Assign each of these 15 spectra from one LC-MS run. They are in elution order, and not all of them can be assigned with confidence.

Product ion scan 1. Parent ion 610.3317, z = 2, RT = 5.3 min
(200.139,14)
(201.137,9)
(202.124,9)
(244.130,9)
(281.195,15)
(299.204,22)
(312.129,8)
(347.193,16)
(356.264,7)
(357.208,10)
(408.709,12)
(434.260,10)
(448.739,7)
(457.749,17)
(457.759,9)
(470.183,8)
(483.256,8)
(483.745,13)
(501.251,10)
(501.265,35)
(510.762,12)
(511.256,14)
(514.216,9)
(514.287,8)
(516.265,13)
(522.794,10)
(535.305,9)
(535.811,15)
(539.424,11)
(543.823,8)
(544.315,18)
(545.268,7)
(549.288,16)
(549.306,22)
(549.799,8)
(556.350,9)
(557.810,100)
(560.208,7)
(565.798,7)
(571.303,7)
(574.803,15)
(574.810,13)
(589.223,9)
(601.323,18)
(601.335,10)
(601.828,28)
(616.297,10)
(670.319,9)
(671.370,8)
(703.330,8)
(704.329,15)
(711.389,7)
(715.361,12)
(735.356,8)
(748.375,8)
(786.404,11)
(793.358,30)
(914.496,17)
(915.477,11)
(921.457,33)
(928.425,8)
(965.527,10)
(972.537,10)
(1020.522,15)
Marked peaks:
| m/z | ion |
|---|---|
| 434.260 | y4 |
| 549.288 | y5 |
| 793.358 | y7 |
| 921.457 | y8 |
| 1020.522 | y9 |
| 510.762 | y9^2+ |
| 574.810 | y10^2+ |
| 200.139 | b2 |
| 299.204 | b3 |
| 556.350 | b5 |
| 671.370 | b6 |
| 786.404 | b7 |
| 914.496 | b8 |
| 457.749 | b8^2+ |
| 501.265 | b9^2+ |
| 557.810 | b10^2+ |
| 565.798 | y10-18^2+ |
| 281.195 | b3-18 |
| 448.739 | b8-18^2+ |
| 601.323 | prec-18^2+ |
| 601.828 | prec-17^2+ |
| 244.130 | int(DK) |
| 356.264 | int(KVK) |
Best candidate: AKVKEDDKSLS
Confidence in the match: confident, 99%
Also possible: none
Monoisotopic mass: 1218.6456 Da; Mass error: +2.7 ppm; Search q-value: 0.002; Protein: Neurofilament heavy polypeptide (Nefh, P19246); Order not shown by the fragments: none

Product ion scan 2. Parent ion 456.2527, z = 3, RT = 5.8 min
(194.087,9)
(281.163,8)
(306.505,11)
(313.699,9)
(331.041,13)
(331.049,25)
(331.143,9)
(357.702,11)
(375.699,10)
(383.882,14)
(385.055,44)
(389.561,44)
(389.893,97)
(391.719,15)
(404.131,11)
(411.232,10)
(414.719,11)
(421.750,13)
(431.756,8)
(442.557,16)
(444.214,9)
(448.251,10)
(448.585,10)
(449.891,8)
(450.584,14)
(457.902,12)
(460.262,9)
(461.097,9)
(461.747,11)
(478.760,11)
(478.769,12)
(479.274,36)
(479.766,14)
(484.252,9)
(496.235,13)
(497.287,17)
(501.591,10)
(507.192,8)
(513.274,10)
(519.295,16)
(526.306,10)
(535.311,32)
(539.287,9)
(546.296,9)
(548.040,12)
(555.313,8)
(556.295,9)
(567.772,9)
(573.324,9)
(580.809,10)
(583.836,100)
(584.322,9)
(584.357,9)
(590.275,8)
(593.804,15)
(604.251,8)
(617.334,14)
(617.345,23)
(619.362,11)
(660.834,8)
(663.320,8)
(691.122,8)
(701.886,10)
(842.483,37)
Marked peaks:
| m/z | ion |
|---|---|
| 546.296 | y4 |
| 617.334 | y5 |
| 842.483 | y7 |
| 421.750 | y7^2+ |
| 478.769 | y8^2+ |
| 535.311 | y9^2+ |
| 583.836 | y10^2+ |
| 389.561 | y10^3+ |
| 619.362 | y11^2+ |
| 411.232 | b8^2+ |
| 526.306 | y9-18^2+ |
| 450.584 | prec-17^3+ |
Best candidate: EAPLNPKANREK
Confidence in the match: confident, 99%
Also possible: none
Monoisotopic mass: 1365.7365 Da; Mass error: -0.1 ppm; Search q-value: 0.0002; Order not shown by the fragments: P6-K7, N9-K12

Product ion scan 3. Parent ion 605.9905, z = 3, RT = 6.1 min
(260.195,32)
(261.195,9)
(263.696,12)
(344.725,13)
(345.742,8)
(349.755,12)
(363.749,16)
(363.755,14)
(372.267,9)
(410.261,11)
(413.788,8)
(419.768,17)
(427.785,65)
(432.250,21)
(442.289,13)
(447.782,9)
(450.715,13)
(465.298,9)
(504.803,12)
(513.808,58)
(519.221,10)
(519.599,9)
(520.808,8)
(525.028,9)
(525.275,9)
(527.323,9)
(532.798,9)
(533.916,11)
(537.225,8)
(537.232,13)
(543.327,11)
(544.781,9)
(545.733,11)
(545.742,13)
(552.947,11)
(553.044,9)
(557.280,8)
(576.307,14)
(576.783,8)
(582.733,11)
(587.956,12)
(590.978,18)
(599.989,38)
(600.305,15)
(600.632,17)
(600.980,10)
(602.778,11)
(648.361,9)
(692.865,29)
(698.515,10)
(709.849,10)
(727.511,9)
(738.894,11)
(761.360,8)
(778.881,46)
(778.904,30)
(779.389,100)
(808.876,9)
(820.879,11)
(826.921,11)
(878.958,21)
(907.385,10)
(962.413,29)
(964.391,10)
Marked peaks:
| m/z | ion |
|---|---|
| 260.195 | y2 |
| 432.250 | y4 |
| 962.413 | y10 |
| 545.733 | y11^2+ |
| 709.849 | y14^2+ |
| 263.696 | b4^2+ |
| 363.755 | b6^2+ |
| 427.785 | b7^2+ |
| 513.808 | b9^2+ |
| 692.865 | b13^2+ |
| 778.881 | b15^2+ |
| 537.225 | y11-17^2+ |
| 447.782 | b8-17^2+ |
| 504.803 | b9-18^2+ |
| 826.921 | b16-17^2+ |
| 599.989 | prec-18^3+ |
| 600.305 | prec-17^3+ |
Best candidate: RIKKSIQGDGEGDGDLK
Confidence in the match: fairly confident, 90%
Also possible: none
Monoisotopic mass: 1814.9486 Da; Mass error: +0.6 ppm; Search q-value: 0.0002; Protein: Beta-soluble NSF attachment protein (Napb, P28663); Order not shown by the fragments: R1-K3, S5-I6, G8-D9, G10-D13, G14-D15, L16-K17

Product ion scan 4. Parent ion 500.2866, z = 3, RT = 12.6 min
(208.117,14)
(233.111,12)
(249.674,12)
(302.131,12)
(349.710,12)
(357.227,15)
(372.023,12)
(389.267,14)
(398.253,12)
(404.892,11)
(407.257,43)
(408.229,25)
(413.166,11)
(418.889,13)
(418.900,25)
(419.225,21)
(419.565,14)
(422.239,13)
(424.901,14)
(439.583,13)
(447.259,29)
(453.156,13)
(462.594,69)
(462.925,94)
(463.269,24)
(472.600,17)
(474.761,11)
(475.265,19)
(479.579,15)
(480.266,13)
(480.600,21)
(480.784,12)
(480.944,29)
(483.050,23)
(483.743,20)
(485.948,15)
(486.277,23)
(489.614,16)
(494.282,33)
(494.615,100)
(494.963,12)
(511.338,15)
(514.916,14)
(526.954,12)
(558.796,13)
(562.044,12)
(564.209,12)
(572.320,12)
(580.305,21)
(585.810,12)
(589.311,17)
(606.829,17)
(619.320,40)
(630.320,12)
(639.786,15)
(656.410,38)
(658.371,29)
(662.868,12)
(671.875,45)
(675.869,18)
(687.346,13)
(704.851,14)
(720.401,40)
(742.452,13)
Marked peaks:
| m/z | ion |
|---|---|
| 249.674 | y4^2+ |
| 656.410 | y6 |
| 671.875 | y12^2+ |
| 357.227 | b3 |
| 572.320 | b5 |
| 687.346 | b6 |
| 398.253 | y7-17^2+ |
| 662.868 | y12-18^2+ |
| 619.320 | b11-17^2+ |
| 675.869 | b12-17^2+ |
| 494.282 | prec-18^3+ |
| 494.615 | prec-17^3+ |
Best candidate: RTVTNDRSAPRIL
Confidence in the match: confident, 99%
Also possible: none
Monoisotopic mass: 1497.8376 Da; Mass error: +0.3 ppm; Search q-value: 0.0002; Protein: Protein MTSS 2 (Mtss2, Q6P9S0); Order not shown by the fragments: T2-V3, T4-N5, S8-A9, P10-L13

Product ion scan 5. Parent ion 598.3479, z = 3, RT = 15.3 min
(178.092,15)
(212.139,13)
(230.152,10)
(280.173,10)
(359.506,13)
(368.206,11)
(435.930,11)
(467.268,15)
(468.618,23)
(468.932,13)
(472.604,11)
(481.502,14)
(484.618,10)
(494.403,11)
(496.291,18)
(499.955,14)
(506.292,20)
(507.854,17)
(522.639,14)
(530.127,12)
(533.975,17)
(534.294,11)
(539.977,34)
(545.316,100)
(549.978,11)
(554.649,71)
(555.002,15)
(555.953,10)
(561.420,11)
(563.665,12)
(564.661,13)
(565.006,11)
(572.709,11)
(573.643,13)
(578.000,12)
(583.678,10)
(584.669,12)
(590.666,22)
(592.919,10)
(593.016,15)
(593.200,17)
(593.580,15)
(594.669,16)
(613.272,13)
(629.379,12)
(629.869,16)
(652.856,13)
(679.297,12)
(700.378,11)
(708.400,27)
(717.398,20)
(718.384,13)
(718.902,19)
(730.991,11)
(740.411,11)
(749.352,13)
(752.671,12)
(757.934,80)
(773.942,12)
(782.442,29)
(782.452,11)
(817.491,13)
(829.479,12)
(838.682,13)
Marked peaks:
| m/z | ion |
|---|---|
| 506.292 | y4 |
| 782.442 | y14^2+ |
| 564.661 | y15^3+ |
| 230.152 | b2 |
| 708.400 | b13^2+ |
| 757.934 | b14^2+ |
| 773.942 | y14-17^2+ |
| 212.139 | b2-18 |
Best candidate: TKKSSETLRKAGQVFL
Confidence in the match: fairly confident, 90%
Also possible: none
Monoisotopic mass: 1792.0207 Da; Mass error: +0.7 ppm; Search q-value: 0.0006; Protein: 2',3'-cyclic-nucleotide 3'-phosphodiesterase (Cnp, P16330); Order not shown by the fragments: K3-G12, F15-L16

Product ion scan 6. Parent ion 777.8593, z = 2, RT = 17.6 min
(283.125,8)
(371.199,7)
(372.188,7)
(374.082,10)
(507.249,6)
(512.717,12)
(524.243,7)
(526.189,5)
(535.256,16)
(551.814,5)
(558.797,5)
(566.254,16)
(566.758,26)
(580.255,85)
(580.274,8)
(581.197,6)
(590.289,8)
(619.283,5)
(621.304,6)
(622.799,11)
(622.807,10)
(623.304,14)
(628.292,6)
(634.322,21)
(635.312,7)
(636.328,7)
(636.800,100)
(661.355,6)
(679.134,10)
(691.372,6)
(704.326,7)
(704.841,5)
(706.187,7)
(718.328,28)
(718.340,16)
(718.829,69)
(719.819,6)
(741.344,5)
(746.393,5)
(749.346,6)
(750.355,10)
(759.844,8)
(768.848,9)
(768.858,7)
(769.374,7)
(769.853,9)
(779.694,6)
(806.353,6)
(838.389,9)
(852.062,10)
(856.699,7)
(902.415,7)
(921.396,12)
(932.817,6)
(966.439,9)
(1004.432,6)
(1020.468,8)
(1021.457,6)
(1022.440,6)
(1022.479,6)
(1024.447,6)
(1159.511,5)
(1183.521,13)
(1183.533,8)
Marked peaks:
| m/z | ion |
|---|---|
| 283.125 | y2 |
| 590.289 | y5 |
| 806.353 | y7 |
| 921.396 | y8 |
| 1020.468 | y9 |
| 1183.521 | y10 |
| 372.188 | b4 |
| 535.256 | b5 |
| 634.322 | b6 |
| 749.346 | b7 |
| 1022.440 | b10 |
| 1159.511 | b11 |
| 580.255 | b11^2+ |
| 636.800 | b12^2+ |
| 718.328 | b13^2+ |
| 704.326 | y13-18^2+ |
| 1004.432 | b10-18 |
| 628.292 | b12-17^2+ |
| 768.848 | prec-18^2+ |
Best candidate: (ac)-SGGKYVDSEGHLYT
Confidence in the match: confident, 99%
Also possible: none
Monoisotopic mass: 1553.6998 Da; Mass error: +2.7 ppm; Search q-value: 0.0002; Protein: Caveolin-1 (Cav1, P49817); Order not shown by the fragments: S1-K4, S8-E9

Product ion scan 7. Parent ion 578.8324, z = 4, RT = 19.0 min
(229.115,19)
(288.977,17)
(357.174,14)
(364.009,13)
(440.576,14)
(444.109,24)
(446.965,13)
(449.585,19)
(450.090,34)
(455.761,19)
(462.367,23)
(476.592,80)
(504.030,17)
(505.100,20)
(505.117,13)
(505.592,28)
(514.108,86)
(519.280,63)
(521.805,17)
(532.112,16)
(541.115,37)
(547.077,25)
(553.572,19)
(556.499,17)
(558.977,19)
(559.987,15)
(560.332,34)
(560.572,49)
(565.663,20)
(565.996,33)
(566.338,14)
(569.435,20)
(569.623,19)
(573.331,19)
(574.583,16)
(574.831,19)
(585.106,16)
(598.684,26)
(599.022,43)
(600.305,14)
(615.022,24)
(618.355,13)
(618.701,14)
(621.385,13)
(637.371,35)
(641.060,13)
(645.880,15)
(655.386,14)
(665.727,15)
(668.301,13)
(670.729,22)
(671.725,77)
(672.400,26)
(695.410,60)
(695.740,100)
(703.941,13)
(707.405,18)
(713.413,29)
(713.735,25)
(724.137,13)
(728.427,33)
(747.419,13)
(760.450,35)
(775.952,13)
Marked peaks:
| m/z | ion |
|---|---|
| 519.280 | y5 |
| 618.355 | y6 |
| 615.022 | y16^3+ |
| 671.725 | y18^3+ |
| 695.410 | y19^3+ |
| 521.805 | y19^4+ |
| 728.427 | y20^3+ |
| 229.115 | b2 |
| 357.174 | b4 |
| 565.663 | b15^3+ |
| 598.684 | b16^3+ |
| 713.413 | b19^3+ |
| 574.583 | prec-17^4+ |
| 565.996 | b15^3+ 13C |
| 574.831 | prec-17^4+ 13C |
| 599.022 | b16^3+ 13C |
| 695.740 | y19^3+ 13C |
Best candidate: (ac)-SVAGLKKQFHKATQKVSEKVG
Confidence in the match: fairly confident, 90%
Also possible: none
Monoisotopic mass: 2311.3012 Da; Mass error: -0.3 ppm; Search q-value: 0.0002; Protein: Endophilin-A1 (Sh3gl2, Q62420); Order not shown by the fragments: K6-K15, S17-K19, V20-G21

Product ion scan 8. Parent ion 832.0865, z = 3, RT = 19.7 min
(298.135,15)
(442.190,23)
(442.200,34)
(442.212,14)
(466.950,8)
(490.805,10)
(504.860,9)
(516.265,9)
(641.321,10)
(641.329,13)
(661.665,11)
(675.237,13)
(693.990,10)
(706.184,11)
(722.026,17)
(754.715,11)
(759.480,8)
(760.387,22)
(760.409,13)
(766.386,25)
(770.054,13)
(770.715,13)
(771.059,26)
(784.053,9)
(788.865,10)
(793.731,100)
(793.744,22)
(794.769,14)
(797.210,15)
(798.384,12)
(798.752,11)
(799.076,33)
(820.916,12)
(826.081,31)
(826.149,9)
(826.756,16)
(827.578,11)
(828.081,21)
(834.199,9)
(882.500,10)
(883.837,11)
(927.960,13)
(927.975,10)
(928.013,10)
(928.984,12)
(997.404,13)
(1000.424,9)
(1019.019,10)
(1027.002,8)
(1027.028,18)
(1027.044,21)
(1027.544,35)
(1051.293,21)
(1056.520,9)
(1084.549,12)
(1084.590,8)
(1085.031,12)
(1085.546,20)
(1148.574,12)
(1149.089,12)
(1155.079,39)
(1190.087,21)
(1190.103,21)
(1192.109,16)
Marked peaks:
| m/z | ion |
|---|---|
| 641.329 | y6 |
| 1027.028 | y19^2+ |
| 1084.549 | y20^2+ |
| 1148.574 | y21^2+ |
| 442.190 | b4 |
| 1190.087 | b22^2+ |
| 298.135 | y3-17 |
| 826.081 | prec-18^3+ |
Best candidate: TPQDPAALSFRRNSSPQPQTQAP
Confidence in the match: tentative, 60%
Also possible: none

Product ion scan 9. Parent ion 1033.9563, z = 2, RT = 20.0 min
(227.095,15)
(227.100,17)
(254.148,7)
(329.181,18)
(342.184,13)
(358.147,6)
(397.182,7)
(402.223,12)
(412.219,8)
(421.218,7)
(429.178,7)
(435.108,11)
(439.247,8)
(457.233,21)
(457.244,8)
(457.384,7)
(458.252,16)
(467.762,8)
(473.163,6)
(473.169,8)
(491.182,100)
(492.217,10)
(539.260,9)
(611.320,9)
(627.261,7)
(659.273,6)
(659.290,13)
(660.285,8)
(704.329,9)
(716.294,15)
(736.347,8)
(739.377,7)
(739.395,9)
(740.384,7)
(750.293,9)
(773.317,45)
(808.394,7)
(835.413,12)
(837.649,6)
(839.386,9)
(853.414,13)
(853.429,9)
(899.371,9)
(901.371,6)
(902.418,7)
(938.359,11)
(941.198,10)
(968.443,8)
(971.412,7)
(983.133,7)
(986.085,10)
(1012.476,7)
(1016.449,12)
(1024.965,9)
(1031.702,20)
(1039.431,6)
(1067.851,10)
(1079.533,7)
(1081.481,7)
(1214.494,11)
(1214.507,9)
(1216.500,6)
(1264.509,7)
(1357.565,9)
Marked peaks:
| m/z | ion |
|---|---|
| 491.182 | y4 |
| 659.273 | y6 |
| 716.294 | y7 |
| 773.317 | y8 |
| 901.371 | y9 |
| 1214.494 | y12 |
| 329.181 | b3 |
| 457.244 | b5 |
| 611.320 | b7 |
| 739.377 | b8 |
| 853.414 | b9 |
| 1079.533 | b11 |
| 473.169 | y4-18 |
| 835.413 | b9-18 |
| 1024.965 | prec-18^2+ |
| 358.147 | int(PEM) |
| 397.182 | int(PGQN) |
Best candidate: SLQAGPGQNPESQGGPAPEMD
Confidence in the match: confident, 99%
Also possible: none
Monoisotopic mass: 2065.9011 Da; Mass error: -1.5 ppm; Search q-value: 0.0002; Protein: Purkinje cell protein 2 (Pcp2, P12660); Order not shown by the fragments: S1-Q3, A4-G5, P6-G7, P10-E11, P16-A17, P18-D21

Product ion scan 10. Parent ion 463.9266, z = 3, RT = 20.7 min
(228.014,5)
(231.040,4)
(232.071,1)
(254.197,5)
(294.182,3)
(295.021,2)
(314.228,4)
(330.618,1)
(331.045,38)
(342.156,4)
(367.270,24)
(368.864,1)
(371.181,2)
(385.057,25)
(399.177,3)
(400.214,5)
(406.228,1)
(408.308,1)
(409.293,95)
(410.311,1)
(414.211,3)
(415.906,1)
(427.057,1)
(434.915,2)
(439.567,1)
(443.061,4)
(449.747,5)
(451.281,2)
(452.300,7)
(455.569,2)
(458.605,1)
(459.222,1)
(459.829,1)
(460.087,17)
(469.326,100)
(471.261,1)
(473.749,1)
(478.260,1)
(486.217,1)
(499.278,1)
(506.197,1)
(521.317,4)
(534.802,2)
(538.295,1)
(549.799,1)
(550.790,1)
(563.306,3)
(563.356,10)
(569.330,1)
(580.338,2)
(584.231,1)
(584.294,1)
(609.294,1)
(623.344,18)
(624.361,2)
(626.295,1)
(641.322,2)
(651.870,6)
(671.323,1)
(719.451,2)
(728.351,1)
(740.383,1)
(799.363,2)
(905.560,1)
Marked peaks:
| m/z | ion |
|---|---|
| 294.182 | y2 |
| 563.356 | y5 |
| 719.451 | y7 |
| 521.317 | y10^2+ |
| 651.870 | y13^2+ |
| 434.915 | y13^3+ |
| 486.217 | b5 |
| 671.323 | b7 |
| 728.351 | b8 |
| 414.211 | b9^2+ |
Best candidate: SGGFHGKGVVGLFK
Confidence in the match: fairly confident, 90%
Also possible: none
Monoisotopic mass: 1388.7565 Da; Mass error: +1.1 ppm; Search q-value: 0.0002; Protein: Myotubularin-related protein 13 (Sbf2, E9PXF8); Order not shown by the fragments: G2-F4, G6-K7, V10-L12, F13-K14

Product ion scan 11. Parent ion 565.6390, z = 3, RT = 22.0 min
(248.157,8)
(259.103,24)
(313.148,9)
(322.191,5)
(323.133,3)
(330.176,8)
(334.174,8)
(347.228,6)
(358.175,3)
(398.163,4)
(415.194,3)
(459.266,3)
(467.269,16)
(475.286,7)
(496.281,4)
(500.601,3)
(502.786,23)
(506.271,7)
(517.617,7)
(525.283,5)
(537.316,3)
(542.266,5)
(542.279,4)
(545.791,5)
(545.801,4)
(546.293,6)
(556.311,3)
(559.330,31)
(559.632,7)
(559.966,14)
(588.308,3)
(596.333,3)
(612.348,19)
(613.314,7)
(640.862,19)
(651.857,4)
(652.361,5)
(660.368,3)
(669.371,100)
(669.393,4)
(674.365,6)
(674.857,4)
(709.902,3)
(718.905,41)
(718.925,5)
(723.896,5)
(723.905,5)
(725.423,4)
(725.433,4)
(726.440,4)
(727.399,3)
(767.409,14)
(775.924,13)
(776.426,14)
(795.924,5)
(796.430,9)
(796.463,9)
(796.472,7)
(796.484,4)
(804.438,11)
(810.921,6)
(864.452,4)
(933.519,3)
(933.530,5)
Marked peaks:
| m/z | ion |
|---|---|
| 248.157 | y2 |
| 347.228 | y3 |
| 475.286 | y4 |
| 612.348 | y5 |
| 725.433 | y6 |
| 796.472 | y7 |
| 933.530 | y8 |
| 467.269 | y8^2+ |
| 502.786 | y9^2+ |
| 559.330 | y10^2+ |
| 640.862 | y11^2+ |
| 669.371 | y12^2+ |
| 718.905 | y13^2+ |
| 775.924 | y14^2+ |
| 517.617 | y14^3+ |
| 804.438 | y15^2+ |
| 259.103 | b3 |
| 358.175 | b4 |
| 415.194 | b5 |
| 542.279 | b11^2+ |
| 660.368 | y12-18^2+ |
| 709.902 | y13-18^2+ |
| 767.409 | y14-17^2+ |
| 795.924 | y15-17^2+ |
| 398.163 | b5-17 |
| 330.176 | a4 |
| 559.632 | prec-18^3+ |
| 559.966 | prec-17^3+ |
| 322.191 | int(LAH) |
| 334.174 | int(GYL) |
| 776.426 | y14^2+ 13C |
| 796.430 | y15-17^2+ 13C |
Best candidate: SGNVGYLAHAIHQVTK
Confidence in the match: confident, 99%
Also possible: none
Monoisotopic mass: 1693.8900 Da; Mass error: +3.0 ppm; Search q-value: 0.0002; Protein: Aspartate aminotransferase, mitochondrial (Got2, P05202); Order not shown by the fragments: T15-K16

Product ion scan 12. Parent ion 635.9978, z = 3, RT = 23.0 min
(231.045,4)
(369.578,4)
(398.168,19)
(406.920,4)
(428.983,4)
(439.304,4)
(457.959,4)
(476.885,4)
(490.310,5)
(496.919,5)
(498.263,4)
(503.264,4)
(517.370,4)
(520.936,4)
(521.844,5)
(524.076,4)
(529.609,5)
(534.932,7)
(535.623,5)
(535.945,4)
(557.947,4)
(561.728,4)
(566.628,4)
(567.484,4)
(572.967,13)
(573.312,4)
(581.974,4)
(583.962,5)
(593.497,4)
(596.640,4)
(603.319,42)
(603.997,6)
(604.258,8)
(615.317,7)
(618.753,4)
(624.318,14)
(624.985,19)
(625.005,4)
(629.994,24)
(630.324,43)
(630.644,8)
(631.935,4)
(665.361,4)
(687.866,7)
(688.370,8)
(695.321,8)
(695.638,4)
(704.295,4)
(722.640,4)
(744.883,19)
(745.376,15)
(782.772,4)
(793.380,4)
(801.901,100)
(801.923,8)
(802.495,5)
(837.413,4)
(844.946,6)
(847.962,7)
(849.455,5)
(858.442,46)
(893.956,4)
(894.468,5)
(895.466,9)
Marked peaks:
| m/z | ion |
|---|---|
| 503.264 | b9^2+ |
| 603.319 | b11^2+ |
| 744.883 | b14^2+ |
| 801.901 | b15^2+ |
| 858.442 | b16^2+ |
| 893.956 | b17^2+ |
| 837.413 | y16-17^2+ |
| 793.380 | b15-17^2+ |
| 629.994 | prec-18^3+ |
| 630.324 | prec-17^3+ |
| 398.168 | int(PADN) |
Best candidate: KSSSQLRMSSLPADNLAT
Confidence in the match: fairly confident, 90%
Also possible: none
Monoisotopic mass: 1904.9626 Da; Mass error: +4.7 ppm; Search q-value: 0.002; Protein: Pituitary adenylate cyclase-activating polypeptide type I receptor (Adcyap1r1, P70205); Order not shown by the fragments: K1-S9, S10-L11, P12-D14

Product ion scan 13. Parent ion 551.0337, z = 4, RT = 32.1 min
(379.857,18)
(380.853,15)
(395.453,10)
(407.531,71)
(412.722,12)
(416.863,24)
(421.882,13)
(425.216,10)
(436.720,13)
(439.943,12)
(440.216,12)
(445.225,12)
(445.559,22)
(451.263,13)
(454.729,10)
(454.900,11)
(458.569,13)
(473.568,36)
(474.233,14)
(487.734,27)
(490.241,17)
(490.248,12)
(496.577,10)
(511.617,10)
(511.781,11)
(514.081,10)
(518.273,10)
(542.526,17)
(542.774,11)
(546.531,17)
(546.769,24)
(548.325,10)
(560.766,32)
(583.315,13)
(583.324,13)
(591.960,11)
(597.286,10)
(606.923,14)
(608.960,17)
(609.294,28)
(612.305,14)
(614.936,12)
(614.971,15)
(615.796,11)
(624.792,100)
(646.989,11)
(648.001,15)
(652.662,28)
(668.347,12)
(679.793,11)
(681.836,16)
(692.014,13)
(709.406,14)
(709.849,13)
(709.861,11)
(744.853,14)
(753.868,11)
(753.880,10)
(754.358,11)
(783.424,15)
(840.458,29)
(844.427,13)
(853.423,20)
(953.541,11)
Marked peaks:
| m/z | ion |
|---|---|
| 583.324 | y5 |
| 783.424 | y7 |
| 840.458 | y8 |
| 953.541 | y9 |
| 560.766 | b9^2+ |
| 624.792 | b10^2+ |
| 416.863 | b10^3+ |
| 709.849 | b12^2+ |
| 473.568 | b12^3+ |
| 853.423 | b15^2+ |
| 614.971 | b16^3+ |
| 652.662 | b17^3+ |
| 615.796 | b10-18^2+ |
| 744.853 | b13-17^2+ |
| 844.427 | b15-18^2+ |
| 546.531 | prec-18^4+ |
| 546.769 | prec-17^4+ |
| 425.216 | int(SLSH) |
Best candidate: SSFKDRDHFQLGSLSHLLN
Confidence in the match: fairly confident, 90%
Also possible: none
Monoisotopic mass: 2200.1025 Da; Mass error: +1.4 ppm; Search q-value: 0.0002; Protein: AP-3 complex subunit beta-2 (Ap3b2, Q9JME5); Order not shown by the fragments: S1-F9, S13-L14, L18-N19

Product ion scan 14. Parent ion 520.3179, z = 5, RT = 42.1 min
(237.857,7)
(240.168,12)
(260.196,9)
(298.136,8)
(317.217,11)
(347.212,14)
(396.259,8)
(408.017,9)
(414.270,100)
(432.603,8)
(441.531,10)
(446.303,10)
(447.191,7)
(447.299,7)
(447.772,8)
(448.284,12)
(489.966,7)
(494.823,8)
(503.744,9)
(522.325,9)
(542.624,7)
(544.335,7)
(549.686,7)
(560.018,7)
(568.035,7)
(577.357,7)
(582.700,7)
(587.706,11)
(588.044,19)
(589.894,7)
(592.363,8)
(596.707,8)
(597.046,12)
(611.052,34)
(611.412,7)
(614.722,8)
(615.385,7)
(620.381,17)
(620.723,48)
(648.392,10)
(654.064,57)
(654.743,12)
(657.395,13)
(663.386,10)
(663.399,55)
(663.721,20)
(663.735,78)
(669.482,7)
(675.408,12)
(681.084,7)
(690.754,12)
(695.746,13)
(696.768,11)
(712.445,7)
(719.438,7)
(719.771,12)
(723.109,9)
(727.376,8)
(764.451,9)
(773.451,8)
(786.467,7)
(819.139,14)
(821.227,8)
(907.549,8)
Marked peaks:
| m/z | ion |
|---|---|
| 260.196 | y2 |
| 317.217 | y3 |
| 414.270 | y4 |
| 347.212 | b6^2+ |
| 596.707 | b15^3+ |
| 620.381 | b16^3+ |
| 663.399 | b17^3+ |
| 695.746 | b18^3+ |
| 396.259 | y4-18 |
| 675.408 | b6-18 |
| 597.046 | b15^3+ 13C |
| 663.735 | b17^3+ 13C |
Best candidate: (ac)-AGLPRRIIKETQRLLAEPVPGIK
Confidence in the match: fairly confident, 90%
Also possible: none
Monoisotopic mass: 2596.5541 Da; Mass error: -0.4 ppm; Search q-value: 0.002; Protein: Ubiquitin-conjugating enzyme E2 N (Ube2n, P61089); Order not shown by the fragments: A1-R6, I7-L15, I22-K23

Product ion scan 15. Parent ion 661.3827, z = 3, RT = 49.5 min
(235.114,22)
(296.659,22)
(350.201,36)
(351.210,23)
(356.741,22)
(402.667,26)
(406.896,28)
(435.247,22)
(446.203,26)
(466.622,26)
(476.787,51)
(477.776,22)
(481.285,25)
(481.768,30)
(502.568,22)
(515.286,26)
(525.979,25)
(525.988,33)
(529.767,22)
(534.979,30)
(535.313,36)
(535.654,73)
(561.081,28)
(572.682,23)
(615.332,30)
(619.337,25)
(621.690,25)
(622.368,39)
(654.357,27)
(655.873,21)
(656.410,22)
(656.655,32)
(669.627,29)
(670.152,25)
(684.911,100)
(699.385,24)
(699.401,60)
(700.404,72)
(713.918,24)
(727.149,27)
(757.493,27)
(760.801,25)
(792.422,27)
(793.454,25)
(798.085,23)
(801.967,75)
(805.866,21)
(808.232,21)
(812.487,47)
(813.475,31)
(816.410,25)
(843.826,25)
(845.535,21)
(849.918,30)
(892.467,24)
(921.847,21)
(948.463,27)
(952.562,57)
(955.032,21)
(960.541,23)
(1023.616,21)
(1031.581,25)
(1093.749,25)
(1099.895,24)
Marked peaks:
| m/z | ion |
|---|---|
| 952.562 | y8 |
| 476.787 | y8^2+ |
| 1023.616 | y9 |
| 699.401 | b6 |
| 350.201 | b6^2+ |
| 812.487 | b7 |
| 684.911 | b12^2+ |
| 801.967 | b14^2+ |
| 793.454 | b14-17^2+ |
Best candidate: RMALLNIFAPKLPHLFT
Confidence in the match: fairly confident, 90%
Also possible: none
Monoisotopic mass: 1981.1335 Da; Mass error: -3.7 ppm; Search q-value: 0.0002; Protein: HECT domain E3 ubiquitin protein ligase 4 (Hectd4, E9Q2E4); Order not shown by the fragments: R1-N6, P10-L12, P13-H14, L15-T17

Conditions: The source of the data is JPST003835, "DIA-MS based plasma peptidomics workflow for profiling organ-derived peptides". The sample is from Mus musculus. Sample conditions: material: cerebellum; extract: endogenous peptide extract. No protease was added before measurement. The measurements were made on timsTOF HT.